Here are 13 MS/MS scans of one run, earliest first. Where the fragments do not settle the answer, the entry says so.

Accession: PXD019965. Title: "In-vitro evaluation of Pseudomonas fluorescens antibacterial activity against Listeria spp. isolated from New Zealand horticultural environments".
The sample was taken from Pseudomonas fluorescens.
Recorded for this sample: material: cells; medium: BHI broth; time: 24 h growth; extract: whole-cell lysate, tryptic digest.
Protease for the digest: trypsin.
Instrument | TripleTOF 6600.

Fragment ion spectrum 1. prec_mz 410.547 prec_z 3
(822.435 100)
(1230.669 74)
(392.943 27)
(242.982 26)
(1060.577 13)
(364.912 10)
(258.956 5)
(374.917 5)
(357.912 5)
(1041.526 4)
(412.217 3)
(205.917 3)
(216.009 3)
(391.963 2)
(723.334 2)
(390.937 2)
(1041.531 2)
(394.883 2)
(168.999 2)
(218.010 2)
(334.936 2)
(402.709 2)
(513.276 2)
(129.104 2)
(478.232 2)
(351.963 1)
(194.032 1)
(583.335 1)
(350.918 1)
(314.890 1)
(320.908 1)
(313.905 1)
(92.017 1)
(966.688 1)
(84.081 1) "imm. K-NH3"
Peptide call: AC[Carbamidomethyl]KEISHAVSK
Confidence: 0.60

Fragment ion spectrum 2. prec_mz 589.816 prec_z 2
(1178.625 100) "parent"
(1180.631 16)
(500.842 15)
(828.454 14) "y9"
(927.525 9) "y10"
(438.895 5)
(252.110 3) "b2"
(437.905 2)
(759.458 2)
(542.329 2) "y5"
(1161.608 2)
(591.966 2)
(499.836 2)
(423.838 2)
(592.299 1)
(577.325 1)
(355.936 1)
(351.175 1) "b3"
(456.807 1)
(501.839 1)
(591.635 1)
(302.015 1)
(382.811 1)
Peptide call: NHVGGTAPAQVK
Confidence: 0.90
Mods: none
Calculated mass: 1177.6204 Da
Order not fixed by the main ion series: N1-H2, G4-A7, P8-K12

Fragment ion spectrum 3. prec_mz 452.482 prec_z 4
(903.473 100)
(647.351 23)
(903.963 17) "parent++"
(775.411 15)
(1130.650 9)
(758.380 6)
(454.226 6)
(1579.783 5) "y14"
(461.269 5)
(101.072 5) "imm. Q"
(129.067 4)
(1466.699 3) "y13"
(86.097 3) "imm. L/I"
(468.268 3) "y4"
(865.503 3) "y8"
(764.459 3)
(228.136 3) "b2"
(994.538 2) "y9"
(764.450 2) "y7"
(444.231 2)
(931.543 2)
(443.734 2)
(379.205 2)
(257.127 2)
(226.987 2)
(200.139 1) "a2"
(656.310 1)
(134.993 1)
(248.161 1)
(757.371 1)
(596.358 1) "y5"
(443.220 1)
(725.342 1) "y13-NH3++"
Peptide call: LNIDDNQETPAKHGVR
Confidence: 0.90
Mods: none
Calculated mass: 1805.9020 Da
Order not fixed by the main ion series: L1-N2, D4-Q7, P10-A11, H13-R16

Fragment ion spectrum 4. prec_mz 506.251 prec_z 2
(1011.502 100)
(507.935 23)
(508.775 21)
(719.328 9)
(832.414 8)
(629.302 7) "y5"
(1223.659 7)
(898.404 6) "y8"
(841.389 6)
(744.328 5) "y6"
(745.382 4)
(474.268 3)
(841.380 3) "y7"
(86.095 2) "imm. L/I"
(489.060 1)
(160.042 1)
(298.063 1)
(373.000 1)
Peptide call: LGPDGAYYR
Confidence: 0.90
Mods: none
Calculated mass: 1010.4821 Da
Order not fixed by the main ion series: G5-R9

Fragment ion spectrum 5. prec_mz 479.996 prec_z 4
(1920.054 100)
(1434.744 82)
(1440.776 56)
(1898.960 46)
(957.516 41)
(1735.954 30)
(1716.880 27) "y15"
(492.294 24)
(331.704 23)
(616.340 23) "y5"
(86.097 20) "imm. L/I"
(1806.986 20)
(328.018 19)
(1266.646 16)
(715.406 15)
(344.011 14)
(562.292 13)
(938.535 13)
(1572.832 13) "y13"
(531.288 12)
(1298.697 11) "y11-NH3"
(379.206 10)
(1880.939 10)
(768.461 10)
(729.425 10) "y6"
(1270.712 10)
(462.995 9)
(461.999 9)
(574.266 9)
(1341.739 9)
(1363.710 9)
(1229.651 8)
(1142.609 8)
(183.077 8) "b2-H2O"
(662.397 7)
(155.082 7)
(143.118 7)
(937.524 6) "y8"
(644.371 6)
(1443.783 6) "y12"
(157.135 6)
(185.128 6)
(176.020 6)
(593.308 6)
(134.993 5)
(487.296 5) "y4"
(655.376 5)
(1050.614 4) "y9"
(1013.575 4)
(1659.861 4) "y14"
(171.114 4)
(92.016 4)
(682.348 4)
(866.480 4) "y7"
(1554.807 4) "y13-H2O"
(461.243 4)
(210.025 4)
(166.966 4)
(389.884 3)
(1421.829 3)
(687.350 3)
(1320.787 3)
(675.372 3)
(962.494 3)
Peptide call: EAGSEQQHLAHIEQALR
Confidence: 0.99
Mods: none
Calculated mass: 1915.9500 Da
Order not fixed by the main ion series: E1-A2, Q6-H8, Q14-R17

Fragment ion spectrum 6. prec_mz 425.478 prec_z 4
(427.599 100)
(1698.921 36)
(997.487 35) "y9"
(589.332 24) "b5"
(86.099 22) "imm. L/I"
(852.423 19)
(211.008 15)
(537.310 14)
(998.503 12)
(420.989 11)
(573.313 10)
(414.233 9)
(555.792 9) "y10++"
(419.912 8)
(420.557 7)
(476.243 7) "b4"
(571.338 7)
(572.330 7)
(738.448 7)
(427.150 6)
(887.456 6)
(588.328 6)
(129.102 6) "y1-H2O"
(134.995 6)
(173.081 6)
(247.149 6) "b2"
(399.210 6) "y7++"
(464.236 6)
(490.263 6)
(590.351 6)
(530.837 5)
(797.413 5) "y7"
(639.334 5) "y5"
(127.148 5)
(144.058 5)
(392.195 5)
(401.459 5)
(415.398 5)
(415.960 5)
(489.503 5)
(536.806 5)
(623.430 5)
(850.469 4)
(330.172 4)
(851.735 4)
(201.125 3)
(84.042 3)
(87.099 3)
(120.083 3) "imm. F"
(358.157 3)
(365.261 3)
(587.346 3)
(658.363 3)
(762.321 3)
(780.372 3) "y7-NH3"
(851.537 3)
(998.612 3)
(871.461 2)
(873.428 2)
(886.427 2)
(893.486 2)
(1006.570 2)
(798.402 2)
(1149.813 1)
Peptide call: FVTQLIAESAHFAHK
Confidence: 0.90
Mods: none
Calculated mass: 1697.8889 Da
Order not fixed by the main ion series: F1-V2, T3-Q4, A7-E8, S9-A10, H11-K15

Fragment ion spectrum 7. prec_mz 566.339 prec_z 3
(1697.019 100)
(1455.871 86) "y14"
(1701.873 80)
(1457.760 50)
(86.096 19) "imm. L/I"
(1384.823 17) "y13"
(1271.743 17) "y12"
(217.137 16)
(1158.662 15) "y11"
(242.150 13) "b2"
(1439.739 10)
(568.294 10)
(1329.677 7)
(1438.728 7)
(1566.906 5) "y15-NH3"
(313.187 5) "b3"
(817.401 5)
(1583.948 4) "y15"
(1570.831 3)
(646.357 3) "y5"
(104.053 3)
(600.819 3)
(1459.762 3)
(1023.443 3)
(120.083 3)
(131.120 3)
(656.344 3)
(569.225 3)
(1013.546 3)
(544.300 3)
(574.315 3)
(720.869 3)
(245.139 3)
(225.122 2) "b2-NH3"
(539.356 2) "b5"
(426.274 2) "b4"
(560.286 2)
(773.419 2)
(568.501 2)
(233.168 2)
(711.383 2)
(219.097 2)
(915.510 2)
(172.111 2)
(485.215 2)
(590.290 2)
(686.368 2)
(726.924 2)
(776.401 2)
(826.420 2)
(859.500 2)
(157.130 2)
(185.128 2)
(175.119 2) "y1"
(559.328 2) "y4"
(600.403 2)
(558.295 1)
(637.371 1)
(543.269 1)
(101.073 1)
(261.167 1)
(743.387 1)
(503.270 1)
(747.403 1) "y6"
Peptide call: LQALLGAGLLTSEVRR
Confidence: 0.99
Mods: none
Calculated mass: 1695.9996 Da
Order not fixed by the main ion series: G6-L10, E13-R15

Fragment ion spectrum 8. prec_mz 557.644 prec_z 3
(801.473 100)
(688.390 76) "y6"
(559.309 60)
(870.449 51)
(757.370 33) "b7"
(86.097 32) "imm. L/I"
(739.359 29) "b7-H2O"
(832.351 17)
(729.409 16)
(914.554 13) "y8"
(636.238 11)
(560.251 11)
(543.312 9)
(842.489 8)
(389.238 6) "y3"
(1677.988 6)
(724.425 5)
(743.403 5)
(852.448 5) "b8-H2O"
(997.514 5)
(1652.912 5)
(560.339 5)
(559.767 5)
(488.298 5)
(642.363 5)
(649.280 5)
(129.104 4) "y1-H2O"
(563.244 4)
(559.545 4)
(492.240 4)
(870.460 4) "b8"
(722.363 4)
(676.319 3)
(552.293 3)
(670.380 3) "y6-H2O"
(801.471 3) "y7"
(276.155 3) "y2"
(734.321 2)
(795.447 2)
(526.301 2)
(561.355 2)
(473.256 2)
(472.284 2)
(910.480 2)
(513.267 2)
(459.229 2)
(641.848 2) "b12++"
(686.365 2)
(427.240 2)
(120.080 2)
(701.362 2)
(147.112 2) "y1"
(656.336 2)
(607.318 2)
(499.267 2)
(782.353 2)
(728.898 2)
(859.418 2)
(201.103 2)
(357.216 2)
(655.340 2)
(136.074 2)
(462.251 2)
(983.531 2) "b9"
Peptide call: VKDTDPTILEAVLEK
Confidence: 0.99
Mods: none
Calculated mass: 1669.9138 Da
Order not fixed by the main ion series: V1-T7, E10-V12

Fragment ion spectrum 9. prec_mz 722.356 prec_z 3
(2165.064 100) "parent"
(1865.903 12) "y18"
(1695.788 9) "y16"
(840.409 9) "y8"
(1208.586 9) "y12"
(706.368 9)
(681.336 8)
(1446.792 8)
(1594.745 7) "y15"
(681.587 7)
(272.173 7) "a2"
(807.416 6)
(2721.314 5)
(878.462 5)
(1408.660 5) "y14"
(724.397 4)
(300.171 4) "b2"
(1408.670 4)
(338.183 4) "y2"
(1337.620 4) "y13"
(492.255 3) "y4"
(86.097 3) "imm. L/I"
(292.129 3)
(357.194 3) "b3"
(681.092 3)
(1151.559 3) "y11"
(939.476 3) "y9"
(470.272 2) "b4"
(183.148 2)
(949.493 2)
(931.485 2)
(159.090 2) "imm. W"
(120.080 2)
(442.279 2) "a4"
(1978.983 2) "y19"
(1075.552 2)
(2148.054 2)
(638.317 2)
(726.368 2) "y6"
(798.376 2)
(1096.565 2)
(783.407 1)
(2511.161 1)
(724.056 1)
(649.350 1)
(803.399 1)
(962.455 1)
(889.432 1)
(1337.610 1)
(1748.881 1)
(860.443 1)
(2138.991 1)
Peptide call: WLGITWAEGPDVGGPHGPYR
Confidence: 0.99
Mods: none
Calculated mass: 2164.0490 Da
Order not fixed by the main ion series: P10-D11, P15-H16, G17-P18, Y19-R20

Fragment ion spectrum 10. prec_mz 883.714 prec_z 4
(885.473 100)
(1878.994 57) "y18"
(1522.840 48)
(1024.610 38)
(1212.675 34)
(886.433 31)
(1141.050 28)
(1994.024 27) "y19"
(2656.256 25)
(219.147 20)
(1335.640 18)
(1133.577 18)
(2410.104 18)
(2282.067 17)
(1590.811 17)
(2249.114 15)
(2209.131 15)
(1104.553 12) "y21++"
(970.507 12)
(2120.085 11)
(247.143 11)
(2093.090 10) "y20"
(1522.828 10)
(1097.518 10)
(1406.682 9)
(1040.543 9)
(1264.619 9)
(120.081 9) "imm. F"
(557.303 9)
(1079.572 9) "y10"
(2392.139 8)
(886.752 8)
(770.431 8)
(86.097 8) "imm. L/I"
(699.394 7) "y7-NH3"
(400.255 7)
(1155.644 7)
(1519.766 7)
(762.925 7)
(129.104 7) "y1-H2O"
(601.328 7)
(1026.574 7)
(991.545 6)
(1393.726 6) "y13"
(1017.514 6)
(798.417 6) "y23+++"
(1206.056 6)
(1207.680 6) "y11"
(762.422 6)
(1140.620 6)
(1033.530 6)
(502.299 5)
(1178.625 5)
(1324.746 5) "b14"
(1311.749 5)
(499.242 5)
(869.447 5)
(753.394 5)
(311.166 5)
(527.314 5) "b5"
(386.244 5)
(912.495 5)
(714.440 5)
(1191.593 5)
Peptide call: VSNLLGKAEGLGNADVDPGLFADAKEFSLNSAIAK
Confidence: 0.90
Mods: none
Calculated mass: 3530.8257 Da
Order not fixed by the main ion series: V1-L5, G6-G12, N13-A14, P18-A22, D23-A24, E26-K35

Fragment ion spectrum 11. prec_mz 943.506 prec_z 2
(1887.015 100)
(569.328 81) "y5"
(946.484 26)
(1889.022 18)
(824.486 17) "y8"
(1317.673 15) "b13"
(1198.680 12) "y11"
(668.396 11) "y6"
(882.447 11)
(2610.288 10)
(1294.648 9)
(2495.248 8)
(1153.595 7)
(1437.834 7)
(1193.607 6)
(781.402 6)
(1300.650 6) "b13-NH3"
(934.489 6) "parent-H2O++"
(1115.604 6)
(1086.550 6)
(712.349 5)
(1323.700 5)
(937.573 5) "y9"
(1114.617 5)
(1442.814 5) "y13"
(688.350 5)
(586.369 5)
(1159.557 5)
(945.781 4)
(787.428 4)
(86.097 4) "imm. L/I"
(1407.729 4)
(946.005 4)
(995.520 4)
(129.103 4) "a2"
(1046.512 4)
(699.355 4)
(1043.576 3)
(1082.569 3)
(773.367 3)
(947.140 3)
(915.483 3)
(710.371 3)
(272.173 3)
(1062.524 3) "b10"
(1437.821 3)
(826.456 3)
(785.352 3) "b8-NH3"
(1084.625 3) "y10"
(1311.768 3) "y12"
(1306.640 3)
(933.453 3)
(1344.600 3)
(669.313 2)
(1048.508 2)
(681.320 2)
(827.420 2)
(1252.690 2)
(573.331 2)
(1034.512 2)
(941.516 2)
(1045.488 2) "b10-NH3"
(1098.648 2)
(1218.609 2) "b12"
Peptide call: VGESAMLNFIGVVPPVEK
Confidence: 0.90
Mods: none
Calculated mass: 1885.0019 Da
Order not fixed by the main ion series: V1-A5, G11-V12, P14-K18

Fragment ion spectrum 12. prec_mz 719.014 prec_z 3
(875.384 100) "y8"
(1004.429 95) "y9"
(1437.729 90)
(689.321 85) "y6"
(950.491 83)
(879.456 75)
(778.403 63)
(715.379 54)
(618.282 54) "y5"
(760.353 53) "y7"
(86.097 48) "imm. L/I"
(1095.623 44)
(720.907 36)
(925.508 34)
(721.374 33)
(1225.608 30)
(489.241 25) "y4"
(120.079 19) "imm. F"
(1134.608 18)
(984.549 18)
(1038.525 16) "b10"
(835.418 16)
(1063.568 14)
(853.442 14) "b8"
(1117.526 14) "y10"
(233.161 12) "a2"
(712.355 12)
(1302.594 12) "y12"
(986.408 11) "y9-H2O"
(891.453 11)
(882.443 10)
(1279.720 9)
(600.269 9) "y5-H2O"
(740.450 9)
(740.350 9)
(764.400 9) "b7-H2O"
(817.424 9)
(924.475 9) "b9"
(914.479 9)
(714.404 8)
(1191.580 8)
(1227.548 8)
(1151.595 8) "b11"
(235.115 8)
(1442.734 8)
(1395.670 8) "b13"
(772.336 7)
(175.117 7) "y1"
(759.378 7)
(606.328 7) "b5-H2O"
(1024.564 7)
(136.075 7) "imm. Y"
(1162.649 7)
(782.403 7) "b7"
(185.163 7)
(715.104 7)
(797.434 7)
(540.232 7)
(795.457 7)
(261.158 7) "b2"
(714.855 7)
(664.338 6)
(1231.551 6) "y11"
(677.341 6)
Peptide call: FLSLYSAAANLEDAAEQADR
Confidence: 0.99
Mods: none
Calculated mass: 2154.0229 Da
Order not fixed by the main ion series: F1-L2, S3-A7, Q17-D19

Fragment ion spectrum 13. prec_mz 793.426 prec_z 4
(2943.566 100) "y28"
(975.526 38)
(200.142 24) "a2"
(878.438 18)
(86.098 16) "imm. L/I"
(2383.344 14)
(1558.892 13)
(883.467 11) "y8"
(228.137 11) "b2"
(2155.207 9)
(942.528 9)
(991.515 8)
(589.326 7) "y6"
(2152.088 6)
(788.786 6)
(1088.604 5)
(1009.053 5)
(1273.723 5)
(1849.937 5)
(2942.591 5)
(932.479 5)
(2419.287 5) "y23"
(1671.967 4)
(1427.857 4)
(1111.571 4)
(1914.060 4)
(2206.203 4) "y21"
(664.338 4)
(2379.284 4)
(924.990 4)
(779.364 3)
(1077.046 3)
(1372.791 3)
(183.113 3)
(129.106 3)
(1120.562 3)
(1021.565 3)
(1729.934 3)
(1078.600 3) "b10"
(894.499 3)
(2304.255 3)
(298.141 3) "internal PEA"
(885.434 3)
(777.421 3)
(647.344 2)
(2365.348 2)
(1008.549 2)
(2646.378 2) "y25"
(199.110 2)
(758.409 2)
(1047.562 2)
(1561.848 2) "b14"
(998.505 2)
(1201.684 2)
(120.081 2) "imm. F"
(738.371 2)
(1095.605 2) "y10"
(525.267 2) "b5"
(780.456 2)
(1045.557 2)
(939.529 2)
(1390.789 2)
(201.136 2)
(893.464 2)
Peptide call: NIPEANLNVILDRVGAVDGDIVFFGADKAK
Confidence: 0.45
Competing matches: NIPEANLNVILDRVGAVDGDLVFFGADKAK 0.45